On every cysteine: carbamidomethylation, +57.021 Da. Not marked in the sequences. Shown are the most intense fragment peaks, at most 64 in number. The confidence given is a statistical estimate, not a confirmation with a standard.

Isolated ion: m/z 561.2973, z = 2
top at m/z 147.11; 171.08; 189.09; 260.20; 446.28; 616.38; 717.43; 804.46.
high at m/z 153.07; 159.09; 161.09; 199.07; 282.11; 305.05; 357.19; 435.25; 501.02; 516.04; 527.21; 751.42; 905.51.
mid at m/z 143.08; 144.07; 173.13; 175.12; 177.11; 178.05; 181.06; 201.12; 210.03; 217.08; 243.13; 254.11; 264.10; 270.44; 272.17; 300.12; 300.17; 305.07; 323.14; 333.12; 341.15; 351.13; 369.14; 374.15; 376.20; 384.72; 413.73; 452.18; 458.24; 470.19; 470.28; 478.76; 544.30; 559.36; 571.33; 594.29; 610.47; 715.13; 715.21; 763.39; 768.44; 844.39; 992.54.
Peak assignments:
* 147.11 = y1 +K
* 260.20 = y2 +L
* 446.28 = y3 +W
* 559.36 = y4 +I
* 616.38 = y5 +G
* 717.43 = y6 +T
* 804.46 = y7 +S
* 905.51 = y8 +T
* 992.54 = y9 +S
* 217.08 = b2 +ES
* 199.07 = b2-H2O
* 300.12 = b3-H2O
* 844.39 = b8-H2O
* 189.09 = a2
* 272.17 = internal-IW-CO
* 300.17 = internal-IW
* 357.19 = internal-GIW
* 458.24 = internal-TGIW
* 470.28 = internal-GIWL
* 159.09 = Imm-W
Top candidate: ESTSTGIWLK 99%
Modified residues: none
Chemical formula: C50H80N12O17
Precursor error: +3.2 ppm
Share of listed intensity explained: 51%
Protein match: Macrophage colony-stimulating factor 1 receptor (Csf1r, P09581)
Species: Mus musculus
Residues the ladder does not order: none

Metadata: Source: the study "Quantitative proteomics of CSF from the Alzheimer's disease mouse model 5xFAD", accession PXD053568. The sample was obtained from Mus musculus. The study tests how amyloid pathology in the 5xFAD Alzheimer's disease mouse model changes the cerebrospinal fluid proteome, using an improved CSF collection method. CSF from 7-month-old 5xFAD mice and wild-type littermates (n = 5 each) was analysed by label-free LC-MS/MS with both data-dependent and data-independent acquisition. Experimental condition: material: cerebrospinal fluid. The peptides come from proteins digested with trypsin. Acquisition: HCD on Q Exactive HF.